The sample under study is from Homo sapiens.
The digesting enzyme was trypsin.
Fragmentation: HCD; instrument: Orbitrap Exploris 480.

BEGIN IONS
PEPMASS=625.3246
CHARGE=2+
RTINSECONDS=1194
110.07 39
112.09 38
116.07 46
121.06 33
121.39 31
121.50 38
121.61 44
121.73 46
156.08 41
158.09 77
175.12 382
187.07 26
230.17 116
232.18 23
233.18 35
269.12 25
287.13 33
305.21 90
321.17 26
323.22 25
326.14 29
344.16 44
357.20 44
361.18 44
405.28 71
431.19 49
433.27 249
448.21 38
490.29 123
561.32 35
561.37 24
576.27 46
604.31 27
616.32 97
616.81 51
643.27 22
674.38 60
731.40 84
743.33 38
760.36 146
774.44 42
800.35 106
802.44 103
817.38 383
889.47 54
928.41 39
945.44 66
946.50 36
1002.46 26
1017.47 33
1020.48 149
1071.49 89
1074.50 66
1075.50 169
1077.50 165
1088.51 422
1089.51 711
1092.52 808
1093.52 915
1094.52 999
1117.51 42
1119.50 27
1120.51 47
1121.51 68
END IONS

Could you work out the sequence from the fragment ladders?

A neutral mass of 1248.635 Da follows from the precursor at m/z 625.3246 with charge 2+.

Reading from the C-terminal end, the y series starts at water plus a proton (19.018):
y1 175.12: +156.10 = R
y? 361.18: +186.06 = a gap that could be W, or A + D, or E + G
y? 448.21: +87.03 = S
y? 576.27: +128.06 = a gap that could be Q, or A + G
y? 760.36: +184.09 = a gap that could be P + S
y? 817.38: +57.02 = G
Last y ion to whole peptide (MH+): 432.26 = Q with the terminal +304.21

b ions: N-terminus first, starting mass one proton (1.007):
b1 433.27: +432.26 = Q with the terminal +304.21
b2 490.29: +57.02 = G
b4 674.38: +184.09 = a gap that could be P + S
b5 731.40: +57.02 = G
b6 802.44: +71.04 = A
b7 889.47: +87.03 = S
b8 946.50: +57.03 = G
What remains between the final b ion and the whole peptide (MH+, less water)? 285.13 = a gap that could be E + R, or V + W

From b 946.50, y 175.12 and the neutral mass: 129.03 = E

That gives (+304.21)-QG[184.09]GASGER; these steps do not settle the rest.

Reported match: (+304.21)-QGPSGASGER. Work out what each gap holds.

The gap of 184.09 is PS, calculated 184.085.
Its calculated mass is 1248.638 Da, and the precursor gives 1248.635.

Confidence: confident
Ion assignments: 112.09 (Imm-R-NH3); 158.09 (y1-NH3); 175.12 (y1); 287.13 (y2-NH3); 305.21 (tag ion); 344.16 (y3-NH3); 361.18 (y3); 405.28 (a1); 431.19 (y4-NH3); 433.27 (b1); 448.21 (y4); 490.29 (b2); 576.27 (y6); 616.32 (precursor-H2O++); 616.81 (precursor-NH3++); 674.38 (b4); 731.40 (b5); 743.33 (y8-NH3); 760.36 (y8); 774.44 (a6); 800.35 (y9-NH3); 802.44 (b6); 817.38 (y9); 889.47 (b7); 946.50 (b8)